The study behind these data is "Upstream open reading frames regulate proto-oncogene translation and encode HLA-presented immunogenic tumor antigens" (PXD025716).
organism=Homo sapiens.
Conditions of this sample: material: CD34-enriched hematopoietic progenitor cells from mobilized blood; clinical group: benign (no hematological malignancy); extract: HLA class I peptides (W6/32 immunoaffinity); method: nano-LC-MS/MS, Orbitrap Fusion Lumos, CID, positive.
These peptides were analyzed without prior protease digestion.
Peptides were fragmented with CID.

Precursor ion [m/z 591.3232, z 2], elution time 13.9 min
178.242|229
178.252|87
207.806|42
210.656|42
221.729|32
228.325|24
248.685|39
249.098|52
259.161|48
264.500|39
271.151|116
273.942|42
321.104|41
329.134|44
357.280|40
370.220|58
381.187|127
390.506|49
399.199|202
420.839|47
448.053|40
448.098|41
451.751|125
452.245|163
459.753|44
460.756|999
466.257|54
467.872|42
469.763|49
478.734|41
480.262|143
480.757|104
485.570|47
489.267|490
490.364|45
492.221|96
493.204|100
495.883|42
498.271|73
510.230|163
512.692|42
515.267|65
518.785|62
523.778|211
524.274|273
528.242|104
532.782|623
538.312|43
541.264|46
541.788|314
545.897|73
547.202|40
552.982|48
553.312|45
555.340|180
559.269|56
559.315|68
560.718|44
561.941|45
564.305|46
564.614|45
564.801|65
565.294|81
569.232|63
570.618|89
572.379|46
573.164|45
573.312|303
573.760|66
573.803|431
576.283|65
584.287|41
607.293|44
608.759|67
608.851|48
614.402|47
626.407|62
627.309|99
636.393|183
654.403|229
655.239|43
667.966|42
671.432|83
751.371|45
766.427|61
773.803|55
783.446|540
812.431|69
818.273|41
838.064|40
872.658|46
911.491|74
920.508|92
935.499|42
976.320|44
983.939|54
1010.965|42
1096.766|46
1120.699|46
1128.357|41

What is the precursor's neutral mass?
1180.632 Da, i.e. (m/z − 1.00728) × 2.

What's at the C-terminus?
That is valine (V).

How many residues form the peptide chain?
Residue count: 11.

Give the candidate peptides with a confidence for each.
NRVGKVEHGSV - almost certain

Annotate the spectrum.
b2 = 271.151 | b3 = 370.220 | y4-H2O = 381.187 | y4 = 399.199 | b8-H2O²⁺ = 451.751 | b8-NH3²⁺ = 452.245 | b8²⁺ = 460.756 | b9-H2O²⁺ = 480.262 | b9-NH3²⁺ = 480.757 | b9²⁺ = 489.267 | y5-H2O = 510.230 | b10-H2O²⁺ = 523.778 | b10-NH3²⁺ = 524.274 | y5 = 528.242 | b10²⁺ = 532.782 | b5-NH3 = 538.312 | b5 = 555.340 | a6 = 626.407 | y6 = 627.309 | b6-H2O = 636.393 | b6 = 654.403 | b7-NH3 = 766.427 | b7 = 783.446 | y8 = 812.431 | y9 = 911.491 | b8 = 920.508

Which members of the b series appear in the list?
b2, b3, b5, b6, b7, b8, b9 and b10.

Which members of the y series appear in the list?
y4, y5, y6, y8 and y9.